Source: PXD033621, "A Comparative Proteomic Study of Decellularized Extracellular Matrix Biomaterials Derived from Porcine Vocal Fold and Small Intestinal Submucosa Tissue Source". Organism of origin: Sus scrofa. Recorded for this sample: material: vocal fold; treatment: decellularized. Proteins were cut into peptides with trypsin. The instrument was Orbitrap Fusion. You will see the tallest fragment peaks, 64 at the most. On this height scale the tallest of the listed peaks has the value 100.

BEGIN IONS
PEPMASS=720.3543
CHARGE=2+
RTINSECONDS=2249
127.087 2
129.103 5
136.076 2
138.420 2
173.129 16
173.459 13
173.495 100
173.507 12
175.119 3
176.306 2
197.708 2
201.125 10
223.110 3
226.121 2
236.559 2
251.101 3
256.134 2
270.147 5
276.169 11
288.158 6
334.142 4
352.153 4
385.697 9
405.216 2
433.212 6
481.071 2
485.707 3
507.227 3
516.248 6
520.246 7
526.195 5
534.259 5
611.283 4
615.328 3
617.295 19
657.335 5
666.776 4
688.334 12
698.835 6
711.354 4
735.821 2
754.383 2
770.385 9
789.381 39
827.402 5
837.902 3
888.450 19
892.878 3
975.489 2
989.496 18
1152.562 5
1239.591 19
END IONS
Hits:
- TVSYTVTAPEDTR (99%)
Modifications: none
Elemental formula: C61H98N16O24
Monoisotopic mass: 1438.6940 Da
Precursor error: +0.0 ppm
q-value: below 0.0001
Residues whose order the peaks leave open: T1-V2, E10-D11
Assigned peaks: immonium Y (136.076), a(2) (173.129), y(1) (175.119), b(2) (201.125), b(3)-H2O (270.147), y(2) (276.169), b(3) (288.158), SYT-H2O internal (334.142), SYT internal (352.153), b(4)-H2O (433.212), y(4) (520.246), b(5)-H2O (534.259), y(5) (617.295), y(6) (688.334), prec-H2O(2+) (711.354), y(7) (789.381), y(8) (888.450), y(9) (989.496), y(10) (1152.562), y(11) (1239.591)